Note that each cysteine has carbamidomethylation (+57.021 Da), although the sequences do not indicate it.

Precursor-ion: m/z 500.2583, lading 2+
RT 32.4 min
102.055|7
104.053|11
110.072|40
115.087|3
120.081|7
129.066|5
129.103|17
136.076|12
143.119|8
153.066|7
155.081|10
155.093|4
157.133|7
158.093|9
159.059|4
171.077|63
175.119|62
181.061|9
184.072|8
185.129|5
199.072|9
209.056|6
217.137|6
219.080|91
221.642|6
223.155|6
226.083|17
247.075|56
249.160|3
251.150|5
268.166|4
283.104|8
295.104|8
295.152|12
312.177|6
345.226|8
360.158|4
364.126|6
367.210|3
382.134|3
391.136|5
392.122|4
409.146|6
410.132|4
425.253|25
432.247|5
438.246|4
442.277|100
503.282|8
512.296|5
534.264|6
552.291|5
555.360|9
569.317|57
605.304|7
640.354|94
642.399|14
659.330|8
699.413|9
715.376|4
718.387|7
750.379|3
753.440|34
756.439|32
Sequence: DMLAGSLHR (0.99)
Modified residues: none
Elemental formula: C41H70N14O13S
Calculated monoisotopic mass: 998.4967 Da
Matched intensity: 50%
Backbone bonds with an ion: 6 of 8
From protein: DUF5940 domain-containing protein (HMPREF9195_01244, A0AA87TGM3)
Observed mass: 998.502 Da
Ions assigned: [(104.053, "immonium M"), (110.072, "immonium H"), (129.066, "AG internal"), (157.133, "LA-CO internal"), (158.093, "y(1)-NH3"), (175.119, "y(1)"), (185.129, "LA internal"), (219.080, "a(2)"), (223.155, "LH-CO internal"), (247.075, "b(2)"), (251.150, "LH internal"), (295.152, "y(2)-NH3"), (312.177, "y(2)"), (360.158, "b(3)"), (512.296, "y(4)"), (552.291, "y(5)-NH3"), (569.317, "y(5)"), (640.354, "y(6)"), (753.440, "y(7)")]

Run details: Sample conditions: material: cell pellet. Digest: trypsin. Acquisition instrument: Q Exactive.